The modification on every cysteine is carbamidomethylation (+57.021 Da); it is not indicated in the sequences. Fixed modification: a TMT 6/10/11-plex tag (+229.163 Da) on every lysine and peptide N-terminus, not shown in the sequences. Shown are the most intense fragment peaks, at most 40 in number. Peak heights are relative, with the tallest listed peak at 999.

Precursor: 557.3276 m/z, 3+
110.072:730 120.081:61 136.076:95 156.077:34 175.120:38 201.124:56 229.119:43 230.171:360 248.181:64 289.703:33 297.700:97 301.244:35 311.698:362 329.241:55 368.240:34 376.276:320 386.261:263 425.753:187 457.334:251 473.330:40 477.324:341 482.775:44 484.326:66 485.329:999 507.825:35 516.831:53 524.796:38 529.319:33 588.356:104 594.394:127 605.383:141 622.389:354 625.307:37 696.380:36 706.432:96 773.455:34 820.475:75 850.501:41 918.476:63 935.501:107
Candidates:
1. VGVHIN(+0.98)NTQTK, probability 0.99
Mods: deamidation on N6
Chemical formula: C67[13C]8H126N18[15N]2O22
Monoisotopic mass: 1668.9565 Da
Error: +2.7 ppm
Intensity explained: 87%
Organism: Mus musculus
Order not fixed by the main ion series: none
Annotation: 110.072 is imm H; 201.124 is internal IN(+0.98)-28; 229.119 is internal IN(+0.98); 230.171 is tag ion; 301.244 is a1; 311.698 is b4(2+); 329.241 is b1; 368.240 is b5(2+); 376.276 is y1; 386.261 is b2; 425.753 is b6(2+); 457.334 is a3; 477.324 is y2; 482.775 is b7(2+); 485.329 is b3; 524.796 is y7(2+); 588.356 is y3-17; 594.394 is a4; 605.383 is y3; 622.389 is b4; 706.432 is y4; 820.475 is y5; 850.501 is b6; 918.476 is y6-17; 935.501 is y6

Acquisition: The analysed material came from Mus musculus. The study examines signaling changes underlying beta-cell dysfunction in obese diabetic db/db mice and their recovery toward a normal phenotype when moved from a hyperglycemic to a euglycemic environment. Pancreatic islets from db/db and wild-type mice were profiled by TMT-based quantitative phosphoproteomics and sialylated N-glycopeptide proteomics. The sample: strain: C57BL/6J; material: pancreatic islets.